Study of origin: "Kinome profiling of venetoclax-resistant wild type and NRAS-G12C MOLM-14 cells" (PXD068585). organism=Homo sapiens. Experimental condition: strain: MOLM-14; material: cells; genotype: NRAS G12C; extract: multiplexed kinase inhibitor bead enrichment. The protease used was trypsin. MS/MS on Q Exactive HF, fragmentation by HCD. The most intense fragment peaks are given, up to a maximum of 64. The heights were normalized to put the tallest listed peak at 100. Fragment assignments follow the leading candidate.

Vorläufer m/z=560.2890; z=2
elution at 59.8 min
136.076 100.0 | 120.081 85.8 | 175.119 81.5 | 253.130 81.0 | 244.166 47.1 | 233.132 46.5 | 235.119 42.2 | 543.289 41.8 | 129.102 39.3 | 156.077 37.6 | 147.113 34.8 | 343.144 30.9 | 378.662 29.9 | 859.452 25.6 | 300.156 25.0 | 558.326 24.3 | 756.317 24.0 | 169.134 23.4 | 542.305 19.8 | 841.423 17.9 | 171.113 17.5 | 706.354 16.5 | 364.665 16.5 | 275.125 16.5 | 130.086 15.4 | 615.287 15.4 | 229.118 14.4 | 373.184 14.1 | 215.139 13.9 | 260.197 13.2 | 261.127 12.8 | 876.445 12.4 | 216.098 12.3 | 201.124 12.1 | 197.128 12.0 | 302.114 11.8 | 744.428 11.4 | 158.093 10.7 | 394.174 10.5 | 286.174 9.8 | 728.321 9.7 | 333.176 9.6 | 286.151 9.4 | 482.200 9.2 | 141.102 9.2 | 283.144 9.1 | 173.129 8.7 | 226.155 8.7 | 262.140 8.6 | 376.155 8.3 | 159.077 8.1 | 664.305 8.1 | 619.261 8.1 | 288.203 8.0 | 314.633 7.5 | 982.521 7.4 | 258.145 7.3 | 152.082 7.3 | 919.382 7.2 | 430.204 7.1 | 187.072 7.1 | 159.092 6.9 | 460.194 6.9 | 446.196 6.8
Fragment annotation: 147.11 [y1], 244.17 [y2], 558.33 [y6], 744.43 [y8], 859.45 [y9], 261.13 [b2], 376.16 [b3], 129.10 [y1-H2O], 130.09 [y1-NH3], 226.16 [y2-H2O], 197.13 [b2-CH4SO], 233.13 [a2]
Leading candidate: M(ox)LDSVGGSLPK
Match confidence: very high
Elemental formula: C47H82N12O17S
Calculated mass: 1118.5642 Da
Explained intensity: 22%
Bond coverage: 5 of 10
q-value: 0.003
Source protein: Mitogen-activated protein kinase kinase kinase 4 (MAP3K4, Q9Y6R4)
Location: 166-176
Order not fixed by the main ion series: M1-L2, S4-V5, G6-L9